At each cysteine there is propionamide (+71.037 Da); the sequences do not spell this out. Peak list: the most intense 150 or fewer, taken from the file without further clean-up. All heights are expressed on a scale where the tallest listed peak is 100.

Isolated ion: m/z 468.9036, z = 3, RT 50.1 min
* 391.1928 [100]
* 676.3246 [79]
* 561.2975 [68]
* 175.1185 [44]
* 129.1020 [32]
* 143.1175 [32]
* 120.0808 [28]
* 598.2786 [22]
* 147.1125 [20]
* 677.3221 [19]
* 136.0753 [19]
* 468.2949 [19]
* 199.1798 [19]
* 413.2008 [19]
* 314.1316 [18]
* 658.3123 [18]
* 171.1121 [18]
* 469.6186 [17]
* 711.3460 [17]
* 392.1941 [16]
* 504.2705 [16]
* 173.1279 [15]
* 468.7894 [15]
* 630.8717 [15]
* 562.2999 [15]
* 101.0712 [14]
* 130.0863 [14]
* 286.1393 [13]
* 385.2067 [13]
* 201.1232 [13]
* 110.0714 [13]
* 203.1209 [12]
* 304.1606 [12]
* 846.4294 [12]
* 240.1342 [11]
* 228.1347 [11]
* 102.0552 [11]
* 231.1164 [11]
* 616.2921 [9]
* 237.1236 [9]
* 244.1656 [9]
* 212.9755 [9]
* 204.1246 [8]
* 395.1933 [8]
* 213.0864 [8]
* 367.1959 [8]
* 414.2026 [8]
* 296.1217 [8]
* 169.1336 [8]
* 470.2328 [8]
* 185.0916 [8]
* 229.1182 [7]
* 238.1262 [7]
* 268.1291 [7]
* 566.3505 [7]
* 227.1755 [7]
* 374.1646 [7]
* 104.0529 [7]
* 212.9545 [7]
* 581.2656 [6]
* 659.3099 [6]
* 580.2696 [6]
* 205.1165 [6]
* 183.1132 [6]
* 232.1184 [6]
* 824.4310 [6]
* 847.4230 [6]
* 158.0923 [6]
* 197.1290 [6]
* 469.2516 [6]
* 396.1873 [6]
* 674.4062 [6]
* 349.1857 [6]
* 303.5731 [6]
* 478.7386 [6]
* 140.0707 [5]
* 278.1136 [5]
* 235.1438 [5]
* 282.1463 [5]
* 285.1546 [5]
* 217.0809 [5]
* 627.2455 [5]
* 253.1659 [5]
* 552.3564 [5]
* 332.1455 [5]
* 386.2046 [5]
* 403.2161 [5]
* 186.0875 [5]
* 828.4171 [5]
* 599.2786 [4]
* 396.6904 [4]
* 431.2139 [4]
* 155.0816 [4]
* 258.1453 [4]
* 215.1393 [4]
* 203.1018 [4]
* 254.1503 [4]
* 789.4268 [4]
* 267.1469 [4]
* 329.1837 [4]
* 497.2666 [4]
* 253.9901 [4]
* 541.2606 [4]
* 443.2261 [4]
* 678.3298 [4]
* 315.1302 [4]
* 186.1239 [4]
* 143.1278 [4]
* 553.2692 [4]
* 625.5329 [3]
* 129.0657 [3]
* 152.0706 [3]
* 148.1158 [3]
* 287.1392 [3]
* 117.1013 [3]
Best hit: ETTVQGLDGLSER
How sure: very strong
Modifications: none; Calculated monoisotopic mass: 1403.6892 Da; Precursor error: -0.2 ppm; Explained intensity: 55%; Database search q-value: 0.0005; Source protein: Fructose-bisphosphate aldolase B (ALDOB, Q3T0S5); Protein positions: 122-134; Neutral mass: 1403.689 Da; Order not shown by the fragments: E1-T3, G9-L10
Fragment assignments:
175.1185 y1
304.1606 y2
391.1928 y3
561.2975 y5
676.3246 y6
846.4294 y8
332.1455 b3
431.2139 b4
616.2921 b6
158.0923 y1-NH3
374.1646 y3-NH3
658.3123 y6-H2O
386.2046 y7-H2O++
828.4171 y8-H2O
478.7386 y9-H2O++
213.0864 b2-H2O
314.1316 b3-H2O
413.2008 b4-H2O
541.2606 b5-H2O
598.2786 b6-H2O
102.0552 a1
203.1018 a2
403.2161 a4
143.1175 internal GL-CO
171.1121 internal GL
173.1279 internal TV-CO
183.1132 internal TV-H2O
186.0875 internal QG
201.1232 internal TV
217.0809 internal SE
228.1347 internal VQ
229.1182 internal LD
240.1342 internal GLS-H2O
258.1453 internal GLS
285.1546 internal VQG
286.1393 internal GLD
329.1837 internal TVQ
101.0712 Imm-Q
392.1941 y3 13C
414.2026 b4-H2O 13C
562.2999 y5 13C
599.2786 b6-H2O 13C
659.3099 y6-H2O 13C
677.3221 y6 13C
678.3298 y6 13C2

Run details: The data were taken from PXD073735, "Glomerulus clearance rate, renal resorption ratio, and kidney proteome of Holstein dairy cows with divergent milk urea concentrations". The sample is from Bos taurus. Conditions of this sample: strain: German Holstein; material: kidney cortex and medulla; medium: total mixed ration, 15% crude protein. Digestion protease: trypsin. Acquisition was done on Q Exactive HF.